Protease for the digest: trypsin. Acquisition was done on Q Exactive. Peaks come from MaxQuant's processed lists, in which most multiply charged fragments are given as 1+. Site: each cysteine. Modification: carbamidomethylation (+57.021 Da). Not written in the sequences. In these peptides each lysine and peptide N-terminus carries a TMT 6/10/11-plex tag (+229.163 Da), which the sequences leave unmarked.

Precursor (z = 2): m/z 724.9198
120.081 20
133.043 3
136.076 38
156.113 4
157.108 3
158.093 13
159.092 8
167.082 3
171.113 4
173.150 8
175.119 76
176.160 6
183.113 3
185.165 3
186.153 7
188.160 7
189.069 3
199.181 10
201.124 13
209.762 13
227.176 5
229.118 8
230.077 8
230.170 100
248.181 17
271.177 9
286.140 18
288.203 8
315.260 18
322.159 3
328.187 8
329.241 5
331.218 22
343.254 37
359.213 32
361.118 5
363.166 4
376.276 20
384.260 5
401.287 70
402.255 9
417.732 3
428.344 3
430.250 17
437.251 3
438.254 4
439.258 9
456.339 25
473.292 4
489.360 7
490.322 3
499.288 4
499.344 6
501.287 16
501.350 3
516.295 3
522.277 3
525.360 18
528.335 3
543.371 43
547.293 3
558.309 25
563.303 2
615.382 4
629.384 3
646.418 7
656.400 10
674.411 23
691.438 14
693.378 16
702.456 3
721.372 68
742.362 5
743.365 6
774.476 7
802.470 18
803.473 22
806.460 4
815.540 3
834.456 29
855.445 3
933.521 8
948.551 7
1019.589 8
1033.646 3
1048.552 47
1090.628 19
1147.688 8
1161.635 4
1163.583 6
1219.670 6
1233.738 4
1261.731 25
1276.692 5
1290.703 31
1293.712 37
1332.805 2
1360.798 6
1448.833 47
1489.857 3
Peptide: EAAGYIVDLIR
Assignment confidence: 0.99
Modified residues: only the fixed ones
Precursor error: +0.9 ppm
Bonds covered: 10 of 10
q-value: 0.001
Identified fragments: 136.076 is imm Y; 157.108 is y_1-H2O; 158.093 is y_1-NH3; 175.119 is y_1; 230.170 is intact tag; 271.177 is y_2-NH3; 288.203 is y_2; 328.187 is internal IVD; 331.218 is a_1; 359.213 is b_1; 363.166 is internal AAGY; 384.260 is y_3-NH3; 401.287 is y_3; 402.255 is a_2; 430.250 is b_2; 473.292 is a_3; 499.288 is y_4-NH3; 501.287 is b_3; 558.309 is b_4; 615.382 is y_5; 693.378 is a_5; 721.372 is b_5; 806.460 is a_6; 834.456 is b_6; 933.521 is b_7; 948.551 is y_8; 1019.589 is y_9; 1048.552 is b_8; 1090.628 is y_10; 1161.635 is b_9; 1448.833 is parent